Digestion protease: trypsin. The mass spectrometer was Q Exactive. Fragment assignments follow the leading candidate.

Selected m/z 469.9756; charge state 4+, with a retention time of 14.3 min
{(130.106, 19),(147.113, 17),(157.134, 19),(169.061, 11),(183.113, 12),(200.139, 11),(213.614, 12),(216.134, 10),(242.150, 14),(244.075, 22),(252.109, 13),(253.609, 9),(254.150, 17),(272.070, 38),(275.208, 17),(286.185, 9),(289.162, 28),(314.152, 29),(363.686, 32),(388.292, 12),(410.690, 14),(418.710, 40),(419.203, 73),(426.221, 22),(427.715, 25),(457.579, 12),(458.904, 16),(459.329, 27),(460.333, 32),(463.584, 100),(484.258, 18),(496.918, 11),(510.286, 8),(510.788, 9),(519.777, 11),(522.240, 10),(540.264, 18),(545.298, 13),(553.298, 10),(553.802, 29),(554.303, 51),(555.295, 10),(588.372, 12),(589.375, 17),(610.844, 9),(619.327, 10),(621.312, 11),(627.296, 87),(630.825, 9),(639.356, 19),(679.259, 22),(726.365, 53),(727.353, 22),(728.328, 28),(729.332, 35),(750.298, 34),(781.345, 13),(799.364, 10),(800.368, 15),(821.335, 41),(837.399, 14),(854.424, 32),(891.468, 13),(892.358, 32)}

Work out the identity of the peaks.
289.162: y3, 426.221: y4, 213.614: y4++, 540.264: y5, 627.296: y6, 314.152: y6++, 726.365: y7, 363.686: y7++, 854.424: y8, 427.715: y8++, 484.258: y9++, 519.777: y10++, 555.295: y11++, 619.327: y13++, 458.904: y14+++, 496.918: y15+++, 837.399: y8-NH3, 418.710: y8-H2O++, 419.203: y8-NH3++, 272.070: b2-H2O, 679.259: b6-H2O, 750.298: b7-H2O, 821.335: b8-H2O, 242.150: internal IQ, 252.109: internal NH

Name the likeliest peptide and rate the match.
* EC[+57.0215]VNHGAAAIQVSNHGGR, very strong

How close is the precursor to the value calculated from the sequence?
Expected m/z 469.9762; deviation -1.3 ppm.

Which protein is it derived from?
Uncharacterized protein (GPY51_18325, A0A6L9JPH8), residues 279 to 296.

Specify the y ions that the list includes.
y3, y4, y5, y6, y7, y8, y9, y10, y11, y13, y14 and y15.